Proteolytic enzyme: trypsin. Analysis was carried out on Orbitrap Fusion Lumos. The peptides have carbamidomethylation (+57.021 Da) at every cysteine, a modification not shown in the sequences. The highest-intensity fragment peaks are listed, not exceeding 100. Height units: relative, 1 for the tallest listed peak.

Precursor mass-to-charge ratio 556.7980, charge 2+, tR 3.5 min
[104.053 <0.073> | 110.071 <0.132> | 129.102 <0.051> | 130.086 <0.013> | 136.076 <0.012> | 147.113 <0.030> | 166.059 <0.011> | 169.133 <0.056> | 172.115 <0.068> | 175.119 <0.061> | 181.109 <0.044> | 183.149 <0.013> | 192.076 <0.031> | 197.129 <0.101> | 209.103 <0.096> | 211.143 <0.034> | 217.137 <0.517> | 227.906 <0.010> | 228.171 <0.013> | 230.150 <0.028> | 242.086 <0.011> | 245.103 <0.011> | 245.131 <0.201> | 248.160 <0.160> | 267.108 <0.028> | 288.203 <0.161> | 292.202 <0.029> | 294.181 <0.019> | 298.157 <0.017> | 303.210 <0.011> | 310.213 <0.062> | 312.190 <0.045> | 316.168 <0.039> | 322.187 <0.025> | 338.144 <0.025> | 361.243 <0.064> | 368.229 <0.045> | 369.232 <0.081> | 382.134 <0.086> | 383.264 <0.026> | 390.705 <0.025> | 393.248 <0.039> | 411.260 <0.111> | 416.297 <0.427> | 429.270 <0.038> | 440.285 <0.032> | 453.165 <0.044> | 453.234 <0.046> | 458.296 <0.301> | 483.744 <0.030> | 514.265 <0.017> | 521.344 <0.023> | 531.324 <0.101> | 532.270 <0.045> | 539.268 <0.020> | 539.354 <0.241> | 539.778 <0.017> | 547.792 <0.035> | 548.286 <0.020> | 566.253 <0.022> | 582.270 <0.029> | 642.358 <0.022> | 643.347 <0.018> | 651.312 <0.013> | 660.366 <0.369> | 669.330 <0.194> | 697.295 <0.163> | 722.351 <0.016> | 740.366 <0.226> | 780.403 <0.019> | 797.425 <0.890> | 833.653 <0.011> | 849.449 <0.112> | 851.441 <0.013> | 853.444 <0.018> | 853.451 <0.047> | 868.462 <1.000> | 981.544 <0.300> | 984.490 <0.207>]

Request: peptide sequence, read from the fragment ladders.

The precursor ion at m/z 556.7980 carries charge 2+, so its neutral mass is 1111.581 Da.

y-ion ladder, read starting at the C-terminus, from H2O plus a proton (19.018):
y1 147.113: +128.095 = K
y2 303.210: +156.097 = R
y3 416.297: +113.087 = L/I
y4 531.324: +115.027 = D
y5 660.366: +129.042 = E
y6 797.425: +137.059 = H
y7 868.462: +71.037 = A
y8 981.544: +113.082 = L/I
From: last y ion; to: whole peptide (MH+); difference: 131.04 = M

b series, read from the N-terminus, beginning at a proton (1.007):
b2 245.131: +244.124 = a gap that fits F + P, or L/I + M (order open)
b3 316.168: +71.037 = A
b5 582.270: +266.102 = a gap that fits E + H (order open)
b6 697.295: +115.025 = D
Last b -> MH+ - H2O (whole peptide): 397.28 = a gap of unknown composition

The sequence assigned to this spectrum is MLAHEDLRK, and its computed mass is 1111.581 Da. The mass differences alone cannot distinguish L from I.

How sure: 0.99
What each peak is: 147.113 y1+ +K, 303.210 y2+ +R, 416.297 y3+ +L, 531.324 y4+ +D, 660.366 y5+ +E, 797.425 y6+ +H, 868.462 y7+ +A, 981.544 y8+ +L, 245.131 b2+ +ML, 316.168 b3+ +A, 582.270 b5+ +HE, 697.295 b6+ +D, 483.744 b8++ +LR, 129.102 y1-H2O+, 130.086 y1-NH3+, 642.358 y5-H2O+, 780.403 y6-NH3+, 390.705 y6-NH3++, 851.441 y7-NH3+, 298.157 b3-H2O+, 217.137 a2+, 547.792 precursor-H2O++, 548.286 precursor-NH3++, 181.109 int(AH-CO), 209.103 int(AH), 267.108 int(HE), 322.187 int(LAH), 338.144 int(AHE), 382.134 int(HED), 514.265 int(EDLR), 104.053 imm(M), 110.071 imm(H)